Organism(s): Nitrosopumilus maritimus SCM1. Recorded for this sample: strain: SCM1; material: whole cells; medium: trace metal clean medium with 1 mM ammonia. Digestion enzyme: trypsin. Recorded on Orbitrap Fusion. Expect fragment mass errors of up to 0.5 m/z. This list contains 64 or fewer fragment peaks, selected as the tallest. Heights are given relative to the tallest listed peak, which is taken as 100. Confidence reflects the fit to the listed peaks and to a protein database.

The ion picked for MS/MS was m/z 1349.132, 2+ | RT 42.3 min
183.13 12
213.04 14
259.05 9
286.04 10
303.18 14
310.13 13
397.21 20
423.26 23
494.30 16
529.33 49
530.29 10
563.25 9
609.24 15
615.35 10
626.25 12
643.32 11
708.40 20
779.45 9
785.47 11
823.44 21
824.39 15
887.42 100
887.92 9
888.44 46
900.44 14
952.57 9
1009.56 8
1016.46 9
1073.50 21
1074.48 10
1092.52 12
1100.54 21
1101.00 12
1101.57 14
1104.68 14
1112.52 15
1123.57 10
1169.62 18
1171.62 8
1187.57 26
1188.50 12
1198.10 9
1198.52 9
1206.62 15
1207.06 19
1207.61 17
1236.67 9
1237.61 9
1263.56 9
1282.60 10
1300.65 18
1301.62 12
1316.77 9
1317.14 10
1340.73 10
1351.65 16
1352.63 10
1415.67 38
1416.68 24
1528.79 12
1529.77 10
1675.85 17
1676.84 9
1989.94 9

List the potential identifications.
DGLPDPIADQFIDINGEPM(ox)NPEQR (confident, 99%)

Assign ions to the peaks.
887.42 y7
529.33 y4
1415.67 y12
1187.57 y10
1416.68 y12+i
1100.54 y19(2+)
1073.50 y9
708.40 b7
1300.65 y11
1169.62 b11
1675.85 y14
1206.62 y21(2+)
303.18 y2
1301.62 y11+i
626.25 y5-NH3
1188.50 y10+i
1528.79 y13
643.32 y5
530.29 y4+i
1074.48 y9+i
1529.77 y13+i
1282.60 b12 or y11-H2O
779.45 b8
1676.84 y14+i
1016.46 y8
1989.94 y17